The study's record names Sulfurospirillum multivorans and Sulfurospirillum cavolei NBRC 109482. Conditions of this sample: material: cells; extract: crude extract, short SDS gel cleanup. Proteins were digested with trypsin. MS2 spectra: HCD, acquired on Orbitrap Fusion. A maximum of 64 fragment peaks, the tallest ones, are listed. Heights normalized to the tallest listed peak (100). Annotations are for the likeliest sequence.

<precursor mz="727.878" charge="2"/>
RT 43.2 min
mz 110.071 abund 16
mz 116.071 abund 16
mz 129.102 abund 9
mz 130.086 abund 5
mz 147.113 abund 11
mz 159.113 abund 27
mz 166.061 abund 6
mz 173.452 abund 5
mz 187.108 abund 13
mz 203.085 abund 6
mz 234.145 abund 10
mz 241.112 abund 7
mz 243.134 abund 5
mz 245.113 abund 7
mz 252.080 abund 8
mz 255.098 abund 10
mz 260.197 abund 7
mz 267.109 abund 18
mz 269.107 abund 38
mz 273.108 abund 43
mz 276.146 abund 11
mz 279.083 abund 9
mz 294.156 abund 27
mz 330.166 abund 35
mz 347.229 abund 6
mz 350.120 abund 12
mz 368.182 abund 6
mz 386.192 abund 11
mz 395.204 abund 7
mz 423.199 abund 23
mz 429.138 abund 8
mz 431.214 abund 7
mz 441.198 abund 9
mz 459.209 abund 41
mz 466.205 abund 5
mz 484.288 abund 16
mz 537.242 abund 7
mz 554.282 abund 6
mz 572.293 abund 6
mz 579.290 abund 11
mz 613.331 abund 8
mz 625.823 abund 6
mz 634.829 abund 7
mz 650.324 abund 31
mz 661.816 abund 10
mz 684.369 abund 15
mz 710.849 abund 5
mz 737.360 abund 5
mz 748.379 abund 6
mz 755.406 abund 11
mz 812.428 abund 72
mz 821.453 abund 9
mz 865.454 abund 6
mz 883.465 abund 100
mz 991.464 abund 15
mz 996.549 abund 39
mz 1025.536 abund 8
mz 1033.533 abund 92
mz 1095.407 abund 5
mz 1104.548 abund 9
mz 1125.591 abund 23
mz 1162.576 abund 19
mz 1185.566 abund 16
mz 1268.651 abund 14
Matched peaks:
110.071 imm(H)
129.102 y1-H2O
130.086 y1-NH3
147.113 y1
159.113 a2
187.108 b2
234.145 y2
347.229 y3
484.288 y4
613.331 y5
625.823 y12-H2O 2+
634.829 y12 2+
684.369 y6
755.406 y7
1268.651 y12
Candidates:
1. SVEEIAAAAEHLSK (99%)
PTMs: none | Molecular formula: C62H103N17O23 | Calculated monoisotopic mass: 1453.7413 Da | Matched intensity: 17% | Backbone bonds with an ion: 8 of 13 | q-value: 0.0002 | Organism: Sulfurospirillum multivorans | Observed mass: 1453.741 Da | Order not shown by the fragments: S1-V2, E3-A7
Likely co-fragmented peptide: GVHEPDIFIESGR (2+), giving b3 294.156, b4 423.199, y7 821.453, y9 1033.533, y10 1162.576